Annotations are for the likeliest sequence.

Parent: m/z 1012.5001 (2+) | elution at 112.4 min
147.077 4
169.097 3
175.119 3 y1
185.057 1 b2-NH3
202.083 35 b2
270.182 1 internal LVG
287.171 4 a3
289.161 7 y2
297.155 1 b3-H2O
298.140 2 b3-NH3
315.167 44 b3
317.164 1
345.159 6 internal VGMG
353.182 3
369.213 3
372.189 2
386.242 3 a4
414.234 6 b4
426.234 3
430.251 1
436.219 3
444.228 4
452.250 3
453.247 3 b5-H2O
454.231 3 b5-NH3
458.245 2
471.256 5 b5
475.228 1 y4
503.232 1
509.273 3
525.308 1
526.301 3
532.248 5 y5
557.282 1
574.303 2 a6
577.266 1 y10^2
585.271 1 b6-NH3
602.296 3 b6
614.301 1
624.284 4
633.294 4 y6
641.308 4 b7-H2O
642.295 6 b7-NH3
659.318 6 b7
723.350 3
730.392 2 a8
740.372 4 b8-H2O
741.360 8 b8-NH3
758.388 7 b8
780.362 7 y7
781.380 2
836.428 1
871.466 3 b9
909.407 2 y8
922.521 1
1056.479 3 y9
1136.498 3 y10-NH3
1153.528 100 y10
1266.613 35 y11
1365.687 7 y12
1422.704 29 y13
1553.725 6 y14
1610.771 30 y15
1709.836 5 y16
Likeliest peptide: SNLVGMGVIPFEFTGGENR
Probability: 99%
Mods: none | Share of listed intensity explained: 88% | Bond coverage: 16 of 18 | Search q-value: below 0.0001 | Source protein: Aconitate hydratase (Pden_4301, A1BA21) | Residues: 830-848 | Species: Paracoccus denitrificans | Stretches of unproven order: S1-N2, G16-E17

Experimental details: This one is from Paracoccus denitrificans PD1222. Protease used: trypsin. The spectra were recorded on Q Exactive.